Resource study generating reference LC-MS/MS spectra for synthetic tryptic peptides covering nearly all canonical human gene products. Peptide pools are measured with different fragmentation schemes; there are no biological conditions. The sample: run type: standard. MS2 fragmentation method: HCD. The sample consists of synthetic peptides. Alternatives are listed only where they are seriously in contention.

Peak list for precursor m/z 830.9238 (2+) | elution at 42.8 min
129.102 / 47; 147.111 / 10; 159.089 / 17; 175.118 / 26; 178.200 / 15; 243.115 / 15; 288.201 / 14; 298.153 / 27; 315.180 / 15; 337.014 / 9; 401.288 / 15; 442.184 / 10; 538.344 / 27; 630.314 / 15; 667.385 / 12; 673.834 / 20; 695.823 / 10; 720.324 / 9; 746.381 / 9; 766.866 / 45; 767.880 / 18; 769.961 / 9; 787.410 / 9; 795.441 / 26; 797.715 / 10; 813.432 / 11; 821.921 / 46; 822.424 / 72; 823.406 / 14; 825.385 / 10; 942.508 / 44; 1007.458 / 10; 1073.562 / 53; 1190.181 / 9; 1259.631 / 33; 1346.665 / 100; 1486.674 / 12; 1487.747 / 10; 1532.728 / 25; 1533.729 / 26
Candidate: KWSWMFQEHLLR (99%)
Modified residues: none
Chemical formula: C79H113N21O17S
Calculated mass: 1659.8344 Da
Error: -0.8 ppm
Bonds covered: 11 of 11
Measured neutral mass: 1659.833 Da
Marked peaks:
mz,ion
159.089,imm W
175.118,y1
288.201,y2
298.153,b2-NH3
315.180,b2
401.288,y3
538.344,y4
630.314,y9 2+
667.385,y5
673.834,y10 2+
766.866,y11 2+
795.441,y6
821.921,precursor-H2O 2+
822.424,precursor-H2O 2+ 13C
942.508,y7
1073.562,y8
1259.631,y9
1346.665,y10
1532.728,y11
1533.729,y11 13C